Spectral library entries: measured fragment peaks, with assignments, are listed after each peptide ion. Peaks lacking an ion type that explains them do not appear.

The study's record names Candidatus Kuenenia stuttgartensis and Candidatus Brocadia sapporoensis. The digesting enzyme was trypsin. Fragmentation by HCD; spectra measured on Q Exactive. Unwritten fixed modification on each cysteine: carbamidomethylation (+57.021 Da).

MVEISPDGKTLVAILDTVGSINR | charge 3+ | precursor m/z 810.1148
546.302/100 y5;
861.446/85 y8;
203.122/84 a2;
746.419/68 y7;
360.160/63 b3;
974.530/61 y9;
231.117/52 b2;
175.120/43 y1;
645.371/38 y6;
199.181/37 internal IL-CO;
1158.654/32 y11;
489.281/30 y4;
312.157/21 internal EIS-H2O;
258.145/18 internal TVG;
201.124/17 internal IS;
398.205/17 internal PDGK;
229.118/17 internal VE;
215.140/16 internal TL;
227.176/16 internal IL;
1341.719/15 b13;
272.136/13 y2-NH3;
1257.725/13 y12;
330.167/12 internal EIS;
173.129/12 internal IS-CO;
843.436/11 y8-H2O;
1171.612/11 b11;
560.279/11 b5;
473.244/11 b4;
185.130/10 internal AI
Chance of being right: 0.99

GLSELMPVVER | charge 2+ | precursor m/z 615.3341
599.353/100 y5;
86.097/71 L/I immonium;
143.118/59 a2;
730.394/48 y6;
217.083/34 internal SE;
175.120/33 y1;
171.113/30 b2;
843.479/29 y7;
330.167/23 internal LSE;
1059.554/15 y9;
240.135/14 b3-H2O;
369.178/14 b4-H2O;
197.129/12 internal PV;
201.124/11 internal LS;
258.146/11 b3;
312.157/10 internal LSE-H2O;
189.088/9 internal SE-CO;
215.140/9 internal EL-CO;
199.072/9 internal SE-H2O;
972.521/9 y8;
104.054/8 M immonium;
300.181/7 y5++;
169.134/7 internal PV-CO;
582.328/7 y5-NH3;
387.191/7 b4;
102.056/6 E immonium;
229.119/6 internal VE;
296.197/5 internal PVV;
304.162/5 y2;
403.231/5 y3;
243.134/5 internal EL;
386.206/4 y3-NH3;
482.266/4 b5-H2O;
502.299/3 y4;
328.169/3 internal MPV;
173.129/3 internal LS-CO;
112.088/3 R-NH3 immonium
Chance of being right: 0.90
Alternatives: GISELMPVVER (0.10)